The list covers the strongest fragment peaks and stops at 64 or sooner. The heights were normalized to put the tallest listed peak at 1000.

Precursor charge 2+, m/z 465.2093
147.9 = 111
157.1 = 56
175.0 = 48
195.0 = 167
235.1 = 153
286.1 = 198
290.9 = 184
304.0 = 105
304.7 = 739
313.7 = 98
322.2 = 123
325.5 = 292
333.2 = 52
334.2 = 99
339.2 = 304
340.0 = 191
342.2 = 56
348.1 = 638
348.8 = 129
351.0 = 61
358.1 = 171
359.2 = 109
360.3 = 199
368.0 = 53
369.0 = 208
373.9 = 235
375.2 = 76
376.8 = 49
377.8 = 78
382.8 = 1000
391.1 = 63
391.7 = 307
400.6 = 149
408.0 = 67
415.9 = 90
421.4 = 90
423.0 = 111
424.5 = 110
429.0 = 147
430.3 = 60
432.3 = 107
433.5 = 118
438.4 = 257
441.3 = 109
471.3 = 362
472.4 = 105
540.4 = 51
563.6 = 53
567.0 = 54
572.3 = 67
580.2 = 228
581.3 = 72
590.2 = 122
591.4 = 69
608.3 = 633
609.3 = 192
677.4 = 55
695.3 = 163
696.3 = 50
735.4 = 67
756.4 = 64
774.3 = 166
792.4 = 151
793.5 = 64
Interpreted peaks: 147.9: y_1; 195.0: b_2; 235.1: y_2; 304.7: b_5++; 322.2: y_3; 348.1: b_6++; 358.1: b_3; 391.7: b_7++; 471.3: b_4; 472.4: b_4 iso1; 572.3: y_5; 590.2: b_5-H2O; 608.3: b_5; 609.3: b_5 iso1; 677.4: b_6-H2O; 695.3: b_6; 696.3: b_6 iso1; 735.4: y_6; 774.3: y_7-H2O; 792.4: y_7; 793.5: y_7 iso1
Candidate sequences:
- HGYLHSSE (99%)
Modifications: none | Mass error: +0.2 ppm | Share of listed intensity explained: 44% | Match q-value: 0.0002 | Protein: Dolichyl-phosphate-mannose--protein mannosyltransferase 1 (ogm1, O13898) | Protein positions: 328-335 | Neutral mass: 928.404 Da

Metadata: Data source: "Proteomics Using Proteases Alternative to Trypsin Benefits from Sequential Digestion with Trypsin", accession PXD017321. In terms of species, the sample is from Schizosaccharomyces pombe OY26. Recorded for this sample: strain: oy26; material: whole cell lysate; extract: in-gel digest with GluC. The enzyme used for digestion was Glu-C. Note that the data were acquired on LTQ Orbitrap Elite with CID fragmentation. Expect fragment mass errors of up to 0.5 m/z.